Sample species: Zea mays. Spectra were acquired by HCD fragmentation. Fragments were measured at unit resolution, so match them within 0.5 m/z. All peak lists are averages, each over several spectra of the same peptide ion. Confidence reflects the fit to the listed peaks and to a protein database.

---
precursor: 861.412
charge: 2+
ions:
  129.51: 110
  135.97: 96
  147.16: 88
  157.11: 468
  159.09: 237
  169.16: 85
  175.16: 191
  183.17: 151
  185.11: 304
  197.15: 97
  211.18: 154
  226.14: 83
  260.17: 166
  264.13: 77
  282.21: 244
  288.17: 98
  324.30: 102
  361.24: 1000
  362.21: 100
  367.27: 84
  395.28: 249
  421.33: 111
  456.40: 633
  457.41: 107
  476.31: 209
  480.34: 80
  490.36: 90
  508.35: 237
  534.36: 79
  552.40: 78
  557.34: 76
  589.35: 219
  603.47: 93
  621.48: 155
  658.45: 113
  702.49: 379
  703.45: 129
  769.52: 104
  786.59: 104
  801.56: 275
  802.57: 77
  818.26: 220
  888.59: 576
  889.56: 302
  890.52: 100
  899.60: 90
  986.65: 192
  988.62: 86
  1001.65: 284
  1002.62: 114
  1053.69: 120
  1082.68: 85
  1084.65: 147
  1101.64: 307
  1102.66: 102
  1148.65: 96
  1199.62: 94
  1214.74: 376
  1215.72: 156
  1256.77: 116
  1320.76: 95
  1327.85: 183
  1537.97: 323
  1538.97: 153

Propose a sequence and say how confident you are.
#1 SAENGDM[+15.9949]LSVLLDWR, almost certain

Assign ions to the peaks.
175.16 (y1+ +R) | 361.24 (y2+ +W) | 476.31 (y3+ +D) | 589.35 (y4+ +L) | 702.49 (y5+ +L) | 801.56 (y6+ +V) | 888.59 (y7+ +S) | 1001.65 (y8+ +L) | 1148.65 (y9+ +M[+15.9949]) | 1320.76 (y11+ +GD) | 288.17 (b3+ +SAE) | 157.11 (y1-H2O+) | 557.34 (b6-NH3+) | 260.17 (a3+) | 362.21 (y2+ M+1) | 703.45 (y5+ M+1) | 802.57 (y6+ M+1) | 889.56 (y7+ M+1) | 1002.62 (y8+ M+1)

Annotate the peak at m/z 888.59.
m/z 888.59 is identified as y7+, representing the last 7 residues (SVLLDWR), charge 1+.